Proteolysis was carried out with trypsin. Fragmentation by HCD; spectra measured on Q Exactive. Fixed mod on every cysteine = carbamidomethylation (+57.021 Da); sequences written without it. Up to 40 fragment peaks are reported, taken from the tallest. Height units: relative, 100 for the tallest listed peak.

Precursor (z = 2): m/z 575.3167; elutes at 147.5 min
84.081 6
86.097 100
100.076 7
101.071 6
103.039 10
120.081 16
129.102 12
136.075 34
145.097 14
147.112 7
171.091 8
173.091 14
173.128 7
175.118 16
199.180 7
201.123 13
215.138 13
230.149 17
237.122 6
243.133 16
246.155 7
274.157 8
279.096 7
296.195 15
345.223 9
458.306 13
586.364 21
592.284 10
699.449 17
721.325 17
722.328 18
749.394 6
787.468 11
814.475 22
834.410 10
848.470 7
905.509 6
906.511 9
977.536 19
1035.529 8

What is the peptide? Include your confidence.
ATYDLQLVAR, very high, 99%

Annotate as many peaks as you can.
ion	m/z
L/I immonium	86.097
Q immonium	101.071
Y immonium	136.075
a2	145.097
b2	173.091
y1	175.118
y2	246.155
YD internal	279.096
y3	345.223
y4	458.306
y5	586.364
y6	699.449
y7	814.475
y8	977.536

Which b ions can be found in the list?
b2.